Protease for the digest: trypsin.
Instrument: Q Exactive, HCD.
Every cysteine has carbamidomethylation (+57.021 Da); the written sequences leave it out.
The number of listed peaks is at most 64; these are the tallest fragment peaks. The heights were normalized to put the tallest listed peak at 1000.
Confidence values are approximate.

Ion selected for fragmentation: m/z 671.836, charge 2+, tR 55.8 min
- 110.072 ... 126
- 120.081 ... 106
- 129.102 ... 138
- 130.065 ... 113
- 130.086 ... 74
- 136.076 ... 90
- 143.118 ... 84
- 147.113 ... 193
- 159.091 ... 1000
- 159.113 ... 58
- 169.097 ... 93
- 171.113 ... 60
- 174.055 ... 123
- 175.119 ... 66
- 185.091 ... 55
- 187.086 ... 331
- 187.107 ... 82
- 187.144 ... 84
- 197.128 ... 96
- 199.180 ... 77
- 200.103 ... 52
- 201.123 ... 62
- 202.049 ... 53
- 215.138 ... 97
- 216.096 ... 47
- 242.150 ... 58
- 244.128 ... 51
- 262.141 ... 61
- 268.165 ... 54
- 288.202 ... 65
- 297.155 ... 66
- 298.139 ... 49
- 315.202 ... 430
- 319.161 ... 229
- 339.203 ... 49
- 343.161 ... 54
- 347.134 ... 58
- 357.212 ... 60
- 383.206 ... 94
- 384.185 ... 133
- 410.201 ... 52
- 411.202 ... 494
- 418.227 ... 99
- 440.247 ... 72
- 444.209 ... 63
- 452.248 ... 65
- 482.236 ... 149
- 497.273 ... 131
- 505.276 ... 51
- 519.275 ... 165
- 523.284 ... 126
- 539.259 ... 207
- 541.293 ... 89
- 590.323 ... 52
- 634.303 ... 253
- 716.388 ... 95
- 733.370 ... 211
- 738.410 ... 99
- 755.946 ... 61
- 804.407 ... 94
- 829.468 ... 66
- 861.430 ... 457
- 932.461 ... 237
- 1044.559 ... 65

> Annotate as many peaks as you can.
147.113: y1+ | 262.141: y2+ | 319.161: y3+ | 418.227: y4+ | 519.275: y5+ | 634.303: y6+ | 733.370: y7+ | 804.407: y8+ | 861.430: y9+ | 932.461: y10+ | 411.202: b3+ | 482.236: b4+ | 539.259: b5+ | 129.102: y1-H2O+ | 130.086: y1-NH3+ | 244.128: y2-H2O+ | 197.128: a2+ | 383.206: a3+ | 143.118: int AV-CO | 171.113: int AV | 200.103: int AGA | 201.123: int TV | 343.161: int GAVD | 159.091: W immonium

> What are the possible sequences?
[Gln->pyro-Glu]-QLWAGAVDTVGDK
How sure: 99%

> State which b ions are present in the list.
b3, b4 and b5.